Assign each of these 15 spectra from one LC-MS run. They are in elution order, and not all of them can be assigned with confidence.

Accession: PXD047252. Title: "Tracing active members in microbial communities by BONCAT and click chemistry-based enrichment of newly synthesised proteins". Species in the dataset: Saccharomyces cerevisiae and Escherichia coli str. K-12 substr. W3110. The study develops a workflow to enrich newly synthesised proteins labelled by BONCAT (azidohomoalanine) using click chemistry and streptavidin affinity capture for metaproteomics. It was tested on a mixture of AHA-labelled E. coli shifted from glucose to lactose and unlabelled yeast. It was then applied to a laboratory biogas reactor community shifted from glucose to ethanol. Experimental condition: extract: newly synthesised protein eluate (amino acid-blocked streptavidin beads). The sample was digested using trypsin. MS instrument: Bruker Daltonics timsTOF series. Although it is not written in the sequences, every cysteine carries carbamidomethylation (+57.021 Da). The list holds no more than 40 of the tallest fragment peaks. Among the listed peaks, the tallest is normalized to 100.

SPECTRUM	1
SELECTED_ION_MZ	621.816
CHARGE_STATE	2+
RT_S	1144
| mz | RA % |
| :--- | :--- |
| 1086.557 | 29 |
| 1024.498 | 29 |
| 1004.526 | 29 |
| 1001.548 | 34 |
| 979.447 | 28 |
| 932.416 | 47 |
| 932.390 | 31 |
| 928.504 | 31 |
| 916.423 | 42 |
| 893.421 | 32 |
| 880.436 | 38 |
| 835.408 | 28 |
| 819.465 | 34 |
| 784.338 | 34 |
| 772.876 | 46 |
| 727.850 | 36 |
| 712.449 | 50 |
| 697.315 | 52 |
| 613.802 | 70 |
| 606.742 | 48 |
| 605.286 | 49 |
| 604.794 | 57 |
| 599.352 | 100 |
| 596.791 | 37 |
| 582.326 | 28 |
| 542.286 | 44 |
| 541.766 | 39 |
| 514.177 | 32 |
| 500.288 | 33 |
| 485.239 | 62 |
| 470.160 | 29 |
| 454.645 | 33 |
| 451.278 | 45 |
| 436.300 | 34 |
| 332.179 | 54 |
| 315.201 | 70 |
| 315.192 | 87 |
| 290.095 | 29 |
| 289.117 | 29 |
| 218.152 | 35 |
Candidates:
  QDGETLVGQPAK	favoured
Peak identities:
218.152,y2
315.201,y3
500.288,y5
599.352,y6
712.449,y7
582.326,y6-NH3
514.177,b5-NH3

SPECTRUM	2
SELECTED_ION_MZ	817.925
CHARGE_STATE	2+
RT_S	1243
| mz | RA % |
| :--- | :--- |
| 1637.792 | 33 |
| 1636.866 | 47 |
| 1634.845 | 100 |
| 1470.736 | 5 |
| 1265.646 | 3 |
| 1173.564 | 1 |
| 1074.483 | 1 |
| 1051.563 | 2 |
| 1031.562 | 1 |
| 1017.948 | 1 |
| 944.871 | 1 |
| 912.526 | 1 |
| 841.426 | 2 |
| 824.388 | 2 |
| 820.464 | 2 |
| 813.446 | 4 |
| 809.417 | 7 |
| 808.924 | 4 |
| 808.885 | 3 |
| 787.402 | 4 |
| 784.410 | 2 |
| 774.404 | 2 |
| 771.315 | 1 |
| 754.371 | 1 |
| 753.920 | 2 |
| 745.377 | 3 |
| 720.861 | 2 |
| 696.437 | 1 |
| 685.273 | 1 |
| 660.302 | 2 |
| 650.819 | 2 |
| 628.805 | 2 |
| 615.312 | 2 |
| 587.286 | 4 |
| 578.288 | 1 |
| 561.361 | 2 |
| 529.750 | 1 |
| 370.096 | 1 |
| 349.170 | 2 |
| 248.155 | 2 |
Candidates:
  AGIQESHVHDVTITK	probable
Modifications: none
Molecular formula: C70H115N21O24
Intensity explained: 52%
Species: Escherichia coli
Peak identities:
561.361,y5
813.446,y7
1265.646,y11
1173.564,b11
587.286,b11²⁺
1031.562,y9-H2O
745.377,y13-NH3²⁺
628.805,b12-H2O²⁺
1470.736,b14-H2O
808.924,precursor-H2O²⁺
809.417,precursor-NH3²⁺
1634.845,precursor

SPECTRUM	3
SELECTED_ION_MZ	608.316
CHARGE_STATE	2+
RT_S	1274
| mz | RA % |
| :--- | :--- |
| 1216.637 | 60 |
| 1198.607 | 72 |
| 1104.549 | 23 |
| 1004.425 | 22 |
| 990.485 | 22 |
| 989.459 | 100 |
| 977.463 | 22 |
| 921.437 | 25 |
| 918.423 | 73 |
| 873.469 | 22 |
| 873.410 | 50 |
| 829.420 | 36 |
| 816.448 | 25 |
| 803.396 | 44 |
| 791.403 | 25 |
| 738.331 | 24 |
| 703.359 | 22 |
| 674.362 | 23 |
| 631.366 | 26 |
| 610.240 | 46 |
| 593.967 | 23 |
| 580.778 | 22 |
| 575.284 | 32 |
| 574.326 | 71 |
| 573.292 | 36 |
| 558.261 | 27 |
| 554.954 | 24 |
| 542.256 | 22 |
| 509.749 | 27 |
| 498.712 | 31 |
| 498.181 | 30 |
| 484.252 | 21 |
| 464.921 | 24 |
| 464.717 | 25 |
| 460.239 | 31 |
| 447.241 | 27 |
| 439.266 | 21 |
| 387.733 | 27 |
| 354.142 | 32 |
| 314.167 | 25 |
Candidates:
  LIADEVQSGAGR	probable
Modifications: none
Molecular formula: C50H86N16O19
Intensity explained: 21%
Species: Escherichia coli
Peak identities:
575.284,y6
803.396,y8
918.423,y9
989.459,y10
558.261,y6-NH3

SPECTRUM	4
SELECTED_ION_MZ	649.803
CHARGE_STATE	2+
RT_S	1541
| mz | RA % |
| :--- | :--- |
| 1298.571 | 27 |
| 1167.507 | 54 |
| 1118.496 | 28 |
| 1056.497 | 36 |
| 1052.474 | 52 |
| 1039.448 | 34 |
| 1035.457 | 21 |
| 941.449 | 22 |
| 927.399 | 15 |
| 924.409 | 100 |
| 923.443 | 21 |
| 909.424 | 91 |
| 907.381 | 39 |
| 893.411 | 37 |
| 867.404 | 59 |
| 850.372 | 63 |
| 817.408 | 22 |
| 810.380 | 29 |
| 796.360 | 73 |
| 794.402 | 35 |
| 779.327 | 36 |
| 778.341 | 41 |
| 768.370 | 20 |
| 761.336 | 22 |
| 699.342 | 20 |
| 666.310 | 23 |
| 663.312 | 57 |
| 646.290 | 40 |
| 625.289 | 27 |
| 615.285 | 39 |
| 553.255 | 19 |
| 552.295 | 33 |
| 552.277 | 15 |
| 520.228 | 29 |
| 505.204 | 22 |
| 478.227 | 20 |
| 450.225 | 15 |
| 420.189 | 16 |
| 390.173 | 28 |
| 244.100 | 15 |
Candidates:
  GANFDKYAGQDI	secure
Modifications: none
Molecular formula: C57H83N15O20
Intensity explained: 62%
Species: Escherichia coli
Peak identities:
666.310,y6
794.402,y7
909.424,y8
1056.497,y9
390.173,b4
505.204,b5
796.360,b7
867.404,b8
924.409,b9
1052.474,b10
1167.507,b11
615.285,b6-H2O
778.341,b7-H2O
779.327,b7-NH3
850.372,b8-NH3
907.381,b9-NH3
1035.457,b10-NH3
768.370,a7
420.189,YAGQ internal
478.227,DKYA internal

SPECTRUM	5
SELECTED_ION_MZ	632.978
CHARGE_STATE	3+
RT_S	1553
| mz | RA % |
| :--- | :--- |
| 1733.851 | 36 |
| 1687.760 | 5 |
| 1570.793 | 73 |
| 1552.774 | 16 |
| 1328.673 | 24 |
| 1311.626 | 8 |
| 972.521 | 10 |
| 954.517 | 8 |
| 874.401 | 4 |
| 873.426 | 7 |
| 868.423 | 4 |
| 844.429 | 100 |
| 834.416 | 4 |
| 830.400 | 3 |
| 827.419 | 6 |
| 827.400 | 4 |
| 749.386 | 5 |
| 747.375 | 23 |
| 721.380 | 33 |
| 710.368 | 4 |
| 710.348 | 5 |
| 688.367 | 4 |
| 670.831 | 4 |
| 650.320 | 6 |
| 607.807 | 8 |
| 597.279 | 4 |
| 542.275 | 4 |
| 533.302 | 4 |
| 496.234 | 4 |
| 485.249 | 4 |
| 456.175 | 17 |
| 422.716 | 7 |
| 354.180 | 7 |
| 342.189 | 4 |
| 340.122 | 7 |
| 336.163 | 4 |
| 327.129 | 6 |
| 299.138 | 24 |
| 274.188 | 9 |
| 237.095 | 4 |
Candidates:
  YYEINNQKPPFNDVR	secure
Modifications: none
Molecular formula: C86H125N23O26
Intensity explained: 82%
Species: Escherichia coli
Peak identities:
274.188,y2
650.320,y5
747.375,y6
844.429,y7
422.716,y7²⁺
972.521,y8
607.807,y10²⁺
1328.673,y11
721.380,y12²⁺
1570.793,y13
1733.851,y14
327.129,b2
456.175,b3
485.249,y4-H2O
827.400,y7-NH3
954.517,y8-H2O
542.275,y9-NH3²⁺
1311.626,y11-NH3
1552.774,y13-H2O
299.138,a2

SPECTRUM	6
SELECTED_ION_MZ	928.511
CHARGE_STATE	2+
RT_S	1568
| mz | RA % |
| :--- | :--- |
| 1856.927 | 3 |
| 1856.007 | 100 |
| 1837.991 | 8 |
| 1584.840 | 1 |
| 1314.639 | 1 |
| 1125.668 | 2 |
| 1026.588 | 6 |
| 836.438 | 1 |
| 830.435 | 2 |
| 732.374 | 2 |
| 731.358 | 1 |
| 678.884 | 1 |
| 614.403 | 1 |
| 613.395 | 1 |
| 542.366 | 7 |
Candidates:
  LASTETQVGNELAPLKGK	probable
Modifications: none
Molecular formula: C80H138N22O28
Intensity explained: 89%
Species: Escherichia coli
Peak identities:
542.366,y5
613.395,y6
1026.588,y10
1125.668,y11
1584.840,y15
836.438,y16²⁺
731.358,b7
830.435,b8
1314.639,b13
1856.007,precursor

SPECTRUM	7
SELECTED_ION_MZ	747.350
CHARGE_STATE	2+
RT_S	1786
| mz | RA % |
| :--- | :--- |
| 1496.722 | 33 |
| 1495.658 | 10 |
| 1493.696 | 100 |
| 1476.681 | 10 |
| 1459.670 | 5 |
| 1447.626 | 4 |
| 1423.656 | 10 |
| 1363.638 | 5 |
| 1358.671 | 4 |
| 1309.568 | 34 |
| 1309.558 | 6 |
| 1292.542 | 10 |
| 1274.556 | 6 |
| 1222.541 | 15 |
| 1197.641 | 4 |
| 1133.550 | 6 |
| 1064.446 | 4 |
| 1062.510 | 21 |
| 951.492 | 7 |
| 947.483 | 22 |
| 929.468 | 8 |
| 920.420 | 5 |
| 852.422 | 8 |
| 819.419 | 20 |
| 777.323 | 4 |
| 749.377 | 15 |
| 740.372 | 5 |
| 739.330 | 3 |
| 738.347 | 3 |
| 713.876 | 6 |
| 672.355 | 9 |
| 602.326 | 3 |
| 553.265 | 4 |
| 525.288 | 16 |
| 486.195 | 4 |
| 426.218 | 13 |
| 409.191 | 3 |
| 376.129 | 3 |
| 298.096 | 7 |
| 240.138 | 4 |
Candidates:
  ALSCDQFFVNHR	secure
Modifications: only the fixed ones
Molecular formula: C65H96N20O19S
Intensity explained: 58%
Species: Escherichia coli
Peak identities:
426.218,y3
525.288,y4
672.355,y5
819.419,y6
947.483,y7
1062.510,y8
1222.541,y9
1309.568,y10
409.191,y3-NH3
1292.542,y10-NH3
738.347,precursor-H2O²⁺
1493.696,precursor

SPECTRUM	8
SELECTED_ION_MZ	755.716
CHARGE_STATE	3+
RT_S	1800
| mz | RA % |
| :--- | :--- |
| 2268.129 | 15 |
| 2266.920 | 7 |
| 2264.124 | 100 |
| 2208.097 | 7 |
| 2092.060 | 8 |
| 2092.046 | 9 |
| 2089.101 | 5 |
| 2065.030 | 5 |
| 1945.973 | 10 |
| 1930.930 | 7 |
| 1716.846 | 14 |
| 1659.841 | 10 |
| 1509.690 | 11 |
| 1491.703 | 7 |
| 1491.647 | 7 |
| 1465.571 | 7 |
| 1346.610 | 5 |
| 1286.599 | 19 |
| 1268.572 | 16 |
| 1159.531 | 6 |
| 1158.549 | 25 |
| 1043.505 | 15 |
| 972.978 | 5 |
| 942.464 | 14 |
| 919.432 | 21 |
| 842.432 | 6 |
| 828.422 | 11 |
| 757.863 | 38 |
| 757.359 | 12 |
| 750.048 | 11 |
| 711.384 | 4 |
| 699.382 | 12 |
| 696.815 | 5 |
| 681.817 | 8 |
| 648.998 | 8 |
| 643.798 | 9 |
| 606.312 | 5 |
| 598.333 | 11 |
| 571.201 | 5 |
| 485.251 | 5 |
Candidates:
  ATFDLAKNLADGKGAADGTNWK at M+1	uncertain
Peak identities:
919.432,y9
972.978,y19²⁺
648.998,y19³⁺
2092.046,y20
1659.841,b17
1716.846,b18
2264.124,precursor

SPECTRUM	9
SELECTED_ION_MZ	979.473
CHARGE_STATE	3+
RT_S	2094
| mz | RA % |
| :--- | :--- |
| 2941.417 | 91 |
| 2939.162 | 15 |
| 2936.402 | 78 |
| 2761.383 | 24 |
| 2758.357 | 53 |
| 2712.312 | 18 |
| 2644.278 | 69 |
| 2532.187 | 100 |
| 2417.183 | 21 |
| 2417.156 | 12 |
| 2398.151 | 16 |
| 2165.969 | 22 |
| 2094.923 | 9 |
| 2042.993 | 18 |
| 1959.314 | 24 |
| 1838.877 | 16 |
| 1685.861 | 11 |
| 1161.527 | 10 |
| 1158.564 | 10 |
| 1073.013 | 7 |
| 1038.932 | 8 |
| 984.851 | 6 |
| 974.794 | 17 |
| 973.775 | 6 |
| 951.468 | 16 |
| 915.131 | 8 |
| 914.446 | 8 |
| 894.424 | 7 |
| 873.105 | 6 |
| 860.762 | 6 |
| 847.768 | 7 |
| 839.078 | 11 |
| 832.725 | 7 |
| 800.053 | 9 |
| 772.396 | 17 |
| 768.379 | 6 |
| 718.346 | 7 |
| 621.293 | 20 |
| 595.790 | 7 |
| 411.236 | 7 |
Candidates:
  WIKSVDPSRPVQYEGGGADTTATDIIC	uncertain
Peak identities:
621.293,y5
894.424,y8
1685.861,b14
2042.993,b19
1158.564,b22²⁺
2417.183,b23
2532.187,b24
2758.357,b26
411.236,b3-NH3
2936.402,precursor

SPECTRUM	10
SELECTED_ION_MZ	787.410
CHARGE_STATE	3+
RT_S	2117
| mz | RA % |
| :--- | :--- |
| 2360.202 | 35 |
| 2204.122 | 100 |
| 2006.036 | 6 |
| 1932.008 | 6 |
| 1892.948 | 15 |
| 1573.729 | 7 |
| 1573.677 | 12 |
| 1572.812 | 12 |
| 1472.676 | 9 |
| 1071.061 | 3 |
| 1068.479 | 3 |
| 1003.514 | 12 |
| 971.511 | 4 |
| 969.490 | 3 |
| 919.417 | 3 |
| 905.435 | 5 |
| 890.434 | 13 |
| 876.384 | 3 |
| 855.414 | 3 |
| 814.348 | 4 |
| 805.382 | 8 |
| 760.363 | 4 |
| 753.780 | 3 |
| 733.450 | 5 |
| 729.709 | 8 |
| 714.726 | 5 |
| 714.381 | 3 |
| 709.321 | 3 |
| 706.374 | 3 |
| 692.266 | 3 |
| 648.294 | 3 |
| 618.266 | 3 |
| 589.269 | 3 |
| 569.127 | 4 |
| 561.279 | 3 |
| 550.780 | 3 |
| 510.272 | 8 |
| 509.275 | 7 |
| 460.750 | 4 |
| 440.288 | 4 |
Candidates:
  GVPTLIAVHPENDPKGEGM[Oxidation]AIAK	probable
Modifications: oxidation on M19
Molecular formula: C103H170N28O33S
Intensity explained: 52%
Species: Escherichia coli
Peak identities:
460.750,y9²⁺
509.275,y10²⁺
1472.676,y14
805.382,y15²⁺
890.434,y17²⁺
1892.948,y18
2006.036,y19
1003.514,y19²⁺
2204.122,y21
733.450,b8-H2O

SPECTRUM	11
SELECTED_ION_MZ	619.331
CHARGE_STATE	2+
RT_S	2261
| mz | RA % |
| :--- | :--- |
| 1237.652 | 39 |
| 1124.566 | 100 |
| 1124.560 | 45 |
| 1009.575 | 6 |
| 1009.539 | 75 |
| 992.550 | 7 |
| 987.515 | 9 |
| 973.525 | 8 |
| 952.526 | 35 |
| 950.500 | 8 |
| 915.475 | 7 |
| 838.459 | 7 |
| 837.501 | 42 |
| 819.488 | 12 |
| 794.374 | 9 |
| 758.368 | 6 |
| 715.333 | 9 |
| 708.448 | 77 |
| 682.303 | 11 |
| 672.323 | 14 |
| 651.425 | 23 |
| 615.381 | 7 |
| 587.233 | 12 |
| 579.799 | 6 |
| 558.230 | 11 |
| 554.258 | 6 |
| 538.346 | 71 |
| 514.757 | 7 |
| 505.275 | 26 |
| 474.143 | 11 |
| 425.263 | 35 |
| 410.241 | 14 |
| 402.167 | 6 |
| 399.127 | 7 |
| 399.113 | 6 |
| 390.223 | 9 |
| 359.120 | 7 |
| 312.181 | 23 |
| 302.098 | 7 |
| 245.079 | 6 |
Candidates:
  IDGDEGILLHR	secure
Modifications: none
Molecular formula: C53H88N16O18
Intensity explained: 74%
Species: Escherichia coli
Peak identities:
312.181,y2
425.263,y3
538.346,y4
651.425,y5
708.448,y6
837.501,y7
952.526,y8
1009.539,y9
505.275,y9²⁺
1124.566,y10
587.233,b6
819.488,y7-H2O
410.241,y7-H2O²⁺
682.303,b7-H2O
1237.652,precursor
245.079,DE internal
302.098,GDE internal
359.120,GDEG internal

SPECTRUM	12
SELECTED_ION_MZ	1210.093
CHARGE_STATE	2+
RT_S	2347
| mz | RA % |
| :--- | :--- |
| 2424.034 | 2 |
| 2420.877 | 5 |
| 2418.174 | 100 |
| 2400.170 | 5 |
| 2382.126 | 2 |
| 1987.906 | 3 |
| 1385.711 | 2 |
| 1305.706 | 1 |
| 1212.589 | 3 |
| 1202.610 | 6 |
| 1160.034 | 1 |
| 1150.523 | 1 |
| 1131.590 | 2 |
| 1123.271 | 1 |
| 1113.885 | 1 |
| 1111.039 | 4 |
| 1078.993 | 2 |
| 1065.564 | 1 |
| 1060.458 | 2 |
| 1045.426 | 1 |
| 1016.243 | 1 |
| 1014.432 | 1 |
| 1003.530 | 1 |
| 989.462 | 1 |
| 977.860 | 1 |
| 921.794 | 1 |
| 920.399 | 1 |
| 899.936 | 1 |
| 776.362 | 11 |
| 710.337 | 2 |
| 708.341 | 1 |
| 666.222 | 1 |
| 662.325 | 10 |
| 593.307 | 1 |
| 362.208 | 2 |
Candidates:
  VVYVCSPN[Deamidated]NPTGQLINPQDFR	outside chance
  VVYVCSPNNPTGQLINPQDFR at M+1	outside chance
  VVYVCSPNNPTGQLIN[Deamidated]PQDFR	outside chance
  VVYVCSPNN[Deamidated]PTGQLINPQDFR	outside chance
Peak identities (top candidate):
662.325,y5
776.362,y6
1385.711,y12
899.936,y16²⁺
1111.039,y19²⁺
362.208,b3
708.341,b6

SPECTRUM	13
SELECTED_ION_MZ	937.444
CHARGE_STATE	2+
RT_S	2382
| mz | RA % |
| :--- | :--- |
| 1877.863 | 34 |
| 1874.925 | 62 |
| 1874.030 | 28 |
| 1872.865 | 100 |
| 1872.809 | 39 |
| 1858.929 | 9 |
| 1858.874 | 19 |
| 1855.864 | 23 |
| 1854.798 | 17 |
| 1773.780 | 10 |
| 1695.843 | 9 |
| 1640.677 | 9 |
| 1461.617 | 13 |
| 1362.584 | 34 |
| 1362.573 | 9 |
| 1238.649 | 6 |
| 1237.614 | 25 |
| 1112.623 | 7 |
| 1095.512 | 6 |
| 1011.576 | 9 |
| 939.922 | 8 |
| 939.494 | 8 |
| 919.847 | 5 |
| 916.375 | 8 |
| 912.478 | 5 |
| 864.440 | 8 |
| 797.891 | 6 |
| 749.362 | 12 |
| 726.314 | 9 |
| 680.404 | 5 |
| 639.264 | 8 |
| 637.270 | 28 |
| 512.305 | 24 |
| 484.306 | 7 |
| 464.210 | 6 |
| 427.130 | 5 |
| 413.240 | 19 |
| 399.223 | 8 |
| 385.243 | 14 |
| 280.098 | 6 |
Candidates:
  ILDAVPAGHDFTPLM[Oxidation]TC	probable
Modifications: oxidation on M15
Molecular formula: C82H128N20O26S2
Intensity explained: 28%
Species: Escherichia coli
Peak identities:
280.098,y2
427.130,y3
637.270,y5
1362.584,y12
413.240,b4
512.305,b5
680.404,b7
1237.614,b12
797.891,b15²⁺
1695.843,b16
385.243,a4
399.223,LDAV internal

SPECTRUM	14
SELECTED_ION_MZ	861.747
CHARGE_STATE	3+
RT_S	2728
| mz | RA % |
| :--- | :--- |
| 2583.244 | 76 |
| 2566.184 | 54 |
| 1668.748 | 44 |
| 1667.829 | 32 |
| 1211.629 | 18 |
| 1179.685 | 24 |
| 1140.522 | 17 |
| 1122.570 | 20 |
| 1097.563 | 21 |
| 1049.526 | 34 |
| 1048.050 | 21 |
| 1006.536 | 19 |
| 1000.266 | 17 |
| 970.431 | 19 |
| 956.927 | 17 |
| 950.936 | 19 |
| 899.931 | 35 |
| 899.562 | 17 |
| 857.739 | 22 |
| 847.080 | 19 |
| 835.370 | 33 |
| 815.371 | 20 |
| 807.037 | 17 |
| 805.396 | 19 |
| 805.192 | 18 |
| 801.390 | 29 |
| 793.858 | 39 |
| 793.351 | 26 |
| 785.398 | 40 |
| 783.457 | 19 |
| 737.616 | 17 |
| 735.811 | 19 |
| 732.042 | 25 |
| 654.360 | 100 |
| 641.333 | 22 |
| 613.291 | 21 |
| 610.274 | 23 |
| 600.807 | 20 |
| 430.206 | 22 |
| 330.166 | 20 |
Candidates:
  ATPHINAEM[Oxidation]GDFADVVLMPGDPLR at M+1	outside chance
  ATPHIN[Deamidated]AEM[Oxidation]GDFADVVLMPGDPLR	outside chance
Either deamidation, or the instrument picked a heavier isotope.
Peak identities (top candidate):
654.360,y6
785.398,y7
1211.629,y11
801.390,y15²⁺
793.351,b15²⁺
793.858,b15²⁺ M+1

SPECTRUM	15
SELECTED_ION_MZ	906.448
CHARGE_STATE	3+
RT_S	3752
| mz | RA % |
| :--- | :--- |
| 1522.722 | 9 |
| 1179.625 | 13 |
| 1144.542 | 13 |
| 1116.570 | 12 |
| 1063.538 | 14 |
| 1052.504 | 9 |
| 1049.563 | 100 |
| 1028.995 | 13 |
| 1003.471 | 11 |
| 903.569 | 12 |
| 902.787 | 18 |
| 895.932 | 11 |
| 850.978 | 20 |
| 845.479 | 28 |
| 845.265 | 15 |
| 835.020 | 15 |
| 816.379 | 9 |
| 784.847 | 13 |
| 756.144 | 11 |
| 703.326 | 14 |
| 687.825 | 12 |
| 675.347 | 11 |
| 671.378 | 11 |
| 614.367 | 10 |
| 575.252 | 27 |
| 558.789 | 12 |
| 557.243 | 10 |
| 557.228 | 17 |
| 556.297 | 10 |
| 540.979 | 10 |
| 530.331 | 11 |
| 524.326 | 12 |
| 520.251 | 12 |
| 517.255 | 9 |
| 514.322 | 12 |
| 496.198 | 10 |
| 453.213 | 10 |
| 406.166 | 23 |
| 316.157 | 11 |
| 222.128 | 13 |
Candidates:
  TFGESAPAELLFEEFGFTVDNVVAK	uncertain
Peak identities:
530.331,y5
845.479,y8
1049.563,y10
1003.471,b10
1116.570,b11
1179.625,y11-NH3
575.252,b6-H2O
453.213,FGFT internal
671.378,PAELLF internal